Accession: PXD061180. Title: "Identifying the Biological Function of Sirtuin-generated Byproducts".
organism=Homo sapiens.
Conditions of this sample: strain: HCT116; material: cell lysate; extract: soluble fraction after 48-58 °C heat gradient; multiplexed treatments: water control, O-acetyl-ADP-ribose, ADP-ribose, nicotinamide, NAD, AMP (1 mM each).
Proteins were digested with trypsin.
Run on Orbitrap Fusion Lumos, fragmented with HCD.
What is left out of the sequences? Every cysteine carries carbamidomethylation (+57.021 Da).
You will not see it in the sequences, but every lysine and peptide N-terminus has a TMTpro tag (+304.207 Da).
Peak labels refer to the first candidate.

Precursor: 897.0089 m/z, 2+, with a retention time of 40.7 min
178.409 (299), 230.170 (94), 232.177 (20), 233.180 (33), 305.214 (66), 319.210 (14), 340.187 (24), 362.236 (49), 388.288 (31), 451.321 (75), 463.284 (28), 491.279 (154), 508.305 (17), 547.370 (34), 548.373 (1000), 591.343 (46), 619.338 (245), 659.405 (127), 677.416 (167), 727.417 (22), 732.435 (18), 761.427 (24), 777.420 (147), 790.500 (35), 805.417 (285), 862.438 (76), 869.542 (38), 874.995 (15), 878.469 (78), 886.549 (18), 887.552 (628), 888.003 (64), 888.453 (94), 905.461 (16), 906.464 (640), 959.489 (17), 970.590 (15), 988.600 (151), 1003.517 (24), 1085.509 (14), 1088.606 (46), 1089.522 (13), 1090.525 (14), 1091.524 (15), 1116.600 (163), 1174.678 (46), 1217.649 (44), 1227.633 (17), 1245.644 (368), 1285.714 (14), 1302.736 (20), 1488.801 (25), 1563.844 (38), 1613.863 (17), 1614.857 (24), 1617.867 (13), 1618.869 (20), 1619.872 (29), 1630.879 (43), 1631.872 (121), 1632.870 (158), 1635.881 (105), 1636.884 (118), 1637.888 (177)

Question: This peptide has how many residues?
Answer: Residue count: 10.

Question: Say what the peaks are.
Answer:
y1 +K: 451.321
y2 +P: 548.373
y3 +E: 677.416
y4 +I: 790.500
y5 +P: 887.552
y6 +T: 988.600
y7 +W: 1174.678
y8 +Q: 1302.736
b1 +G: 362.236
b2 +E: 491.279
b3 +Q: 619.338
b4 +W: 805.417
b5 +T: 906.464
b6 +P: 1003.517
b7 +I: 1116.600
b8 +E: 1245.644
y3-H2O: 659.405
y5-H2O: 869.542
y6-H2O: 970.590
y8-NH3: 1285.714
b5-H2O: 888.453
b8-H2O: 1227.633
a2: 463.284
a3: 591.343
a4: 777.420
a5: 878.469
a7: 1088.606
a8: 1217.649
p-H2O^2: 888.003
internal-PIE: 340.187
cleaved tag: 305.214

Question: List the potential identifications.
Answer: GEQWTPIEPK - 0.99

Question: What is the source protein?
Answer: Cytochrome b-245 light chain (CYBA, P13498), residues 128 to 137.

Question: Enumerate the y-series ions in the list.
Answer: y1, y2, y3, y4, y5, y6, y7 and y8.

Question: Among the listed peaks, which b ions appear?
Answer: b1, b2, b3, b4, b5, b6, b7 and b8.

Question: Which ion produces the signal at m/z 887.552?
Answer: Peak m/z 887.552 -> y5: the last 5 residues (PIEPK), charge 1+.